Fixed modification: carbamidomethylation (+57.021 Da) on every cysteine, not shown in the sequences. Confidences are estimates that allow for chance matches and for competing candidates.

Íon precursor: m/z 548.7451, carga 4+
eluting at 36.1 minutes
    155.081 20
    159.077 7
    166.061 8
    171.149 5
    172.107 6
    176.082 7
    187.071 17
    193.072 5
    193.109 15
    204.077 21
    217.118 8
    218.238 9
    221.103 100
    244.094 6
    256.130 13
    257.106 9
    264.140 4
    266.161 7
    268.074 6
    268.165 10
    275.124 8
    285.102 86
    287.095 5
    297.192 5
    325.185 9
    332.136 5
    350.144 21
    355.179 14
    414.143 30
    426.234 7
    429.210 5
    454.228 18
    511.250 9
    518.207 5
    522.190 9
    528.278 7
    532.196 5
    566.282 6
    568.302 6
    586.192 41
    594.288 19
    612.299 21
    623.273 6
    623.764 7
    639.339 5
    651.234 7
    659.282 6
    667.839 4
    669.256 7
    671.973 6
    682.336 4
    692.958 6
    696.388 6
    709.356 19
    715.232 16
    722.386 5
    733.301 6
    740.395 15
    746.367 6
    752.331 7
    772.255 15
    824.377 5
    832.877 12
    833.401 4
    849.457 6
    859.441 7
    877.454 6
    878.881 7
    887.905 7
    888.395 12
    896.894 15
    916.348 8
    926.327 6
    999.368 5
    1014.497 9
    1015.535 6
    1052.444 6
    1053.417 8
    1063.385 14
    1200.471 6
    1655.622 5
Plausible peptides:
1. M(ox)HEGDEGPGHHHKPGLGEGTP (high)
Modified residues: oxidation on M1 | Formula: C91H134N30O32S | Precursor error: +0.5 ppm | Matched intensity: 53% | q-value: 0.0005 | From protein: Protein S100-A9 (S100A9, P06702) | Location: 94-114 | Observed mass: 2190.951 Da | Order taken from the database: M1-H2, G4-D5, P8-G9, P14-G19, T20-P21
Interpreted peaks:
y2+ 217.118
b2-CH4SO+ 221.103
int(GEG) 244.094
y3-H2O+ 256.130
a2+ 257.106
int(PGL) 268.165
b2+ 285.102
int(PGLG) 325.185
b3-CH4SO+ 350.144
b3+ 414.143
int(PGLGE) 454.228
int(PGLGEG) 511.250
b5-CH4SO+ 522.190
b10++ 532.196
b5+ 586.192
y7-H2O+ 612.299
b6-CH4SO+ 651.234
b19+++ 659.282
b12++ 669.256
y8-H2O+ 709.356
b6+ 715.232
b13++ 733.301
b7+ 772.255
b9+ 926.327
b10+ 1063.385

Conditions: Organism of origin: Homo sapiens. The sample: material: wound fluid; clinical group: fingertip amputation wound; treatment: silicone finger cap. Digestion protease: trypsin. Measured on Q Exactive HF.